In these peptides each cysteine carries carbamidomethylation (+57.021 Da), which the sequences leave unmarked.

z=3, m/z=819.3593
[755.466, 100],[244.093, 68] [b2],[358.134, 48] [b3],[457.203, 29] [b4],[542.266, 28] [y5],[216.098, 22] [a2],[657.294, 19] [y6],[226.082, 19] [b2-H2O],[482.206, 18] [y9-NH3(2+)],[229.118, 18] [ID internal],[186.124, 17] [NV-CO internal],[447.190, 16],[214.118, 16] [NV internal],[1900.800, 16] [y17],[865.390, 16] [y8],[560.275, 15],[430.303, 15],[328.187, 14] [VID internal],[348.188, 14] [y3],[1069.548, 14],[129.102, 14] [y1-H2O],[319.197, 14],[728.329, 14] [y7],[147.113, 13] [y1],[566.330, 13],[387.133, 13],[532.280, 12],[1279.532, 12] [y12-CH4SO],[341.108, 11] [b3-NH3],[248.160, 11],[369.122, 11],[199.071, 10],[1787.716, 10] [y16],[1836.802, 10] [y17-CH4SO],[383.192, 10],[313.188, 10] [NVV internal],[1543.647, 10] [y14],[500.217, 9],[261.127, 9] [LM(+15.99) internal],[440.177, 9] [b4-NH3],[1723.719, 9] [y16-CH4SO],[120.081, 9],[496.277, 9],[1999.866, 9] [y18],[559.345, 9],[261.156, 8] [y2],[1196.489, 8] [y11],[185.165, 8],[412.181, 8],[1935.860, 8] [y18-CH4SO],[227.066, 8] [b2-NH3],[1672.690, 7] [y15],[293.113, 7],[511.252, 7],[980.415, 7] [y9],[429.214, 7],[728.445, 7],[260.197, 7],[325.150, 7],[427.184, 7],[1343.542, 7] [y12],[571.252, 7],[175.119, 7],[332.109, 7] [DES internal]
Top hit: NENVVIDESLM(+15.99)SEDHAN(+0.98)GHSNK (0.99)
Calculated monoisotopic mass: 2455.0558 Da | Precursor error: +0.1 ppm | Cleavages seen: 17 of 21 | Species: Spodoptera frugiperda | Residues the ladder does not order: N1-E2, S9-L10, S12-E13, G18-H19

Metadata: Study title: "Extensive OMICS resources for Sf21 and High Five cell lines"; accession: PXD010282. The study covers Spodoptera frugiperda and Trichoplusia ni. Conditions of this sample: strain: Sf21; material: cells; extract: tryptic peptides, high pH reversed-phase prefractionated; method: MaxQuant Andromeda peak list, HCD FTMS. Protein digestion was performed with trypsin. The peak lists were processed by MaxQuant, which moves fragments of known charge to their 1+ m/z.